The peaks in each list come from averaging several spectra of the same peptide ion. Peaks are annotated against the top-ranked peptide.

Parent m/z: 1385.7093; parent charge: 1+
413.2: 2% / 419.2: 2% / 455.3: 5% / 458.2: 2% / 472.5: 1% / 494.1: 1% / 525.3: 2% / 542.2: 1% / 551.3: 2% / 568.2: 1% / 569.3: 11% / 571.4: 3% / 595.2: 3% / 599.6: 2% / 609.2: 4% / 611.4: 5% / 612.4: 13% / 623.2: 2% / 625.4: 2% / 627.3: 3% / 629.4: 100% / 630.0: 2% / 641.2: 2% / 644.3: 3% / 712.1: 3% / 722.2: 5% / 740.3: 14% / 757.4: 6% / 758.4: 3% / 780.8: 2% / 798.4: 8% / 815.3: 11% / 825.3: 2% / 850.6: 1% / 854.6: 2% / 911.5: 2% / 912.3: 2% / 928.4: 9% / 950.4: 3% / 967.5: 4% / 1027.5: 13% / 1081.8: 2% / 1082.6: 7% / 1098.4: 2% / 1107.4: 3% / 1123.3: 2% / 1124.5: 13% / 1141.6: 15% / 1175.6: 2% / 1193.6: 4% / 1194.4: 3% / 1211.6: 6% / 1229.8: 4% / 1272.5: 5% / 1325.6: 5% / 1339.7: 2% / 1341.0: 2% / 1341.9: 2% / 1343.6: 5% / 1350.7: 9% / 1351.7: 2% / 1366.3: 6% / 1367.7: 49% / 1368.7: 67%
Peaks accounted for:
y5 629.4
y7 +GE 815.3
y8 +I 928.4
y9 +V 1027.5
y10 +N 1141.6
y6-H2O 740.3
y7-NH3 798.4
y10-NH3 1124.5
b11-H2O 1193.6
prec-H2O 1367.7
prec-NH3 1368.7
b11-H2O 13C 1194.4
Proposed peptide: IMNVIGEPIDER 99%
Modified residues: none
Formula: C59H100N16O20S
Calculated mass: 1384.7021 Da
Backbone bonds with an ion: 5 of 11
Residues whose order the peaks leave open: I1-M2, G6-E7, P8-R12

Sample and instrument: The sample was prepared from Rattus norvegicus. Precursors were fragmented using CID. Fragment tolerance: 0.5 m/z.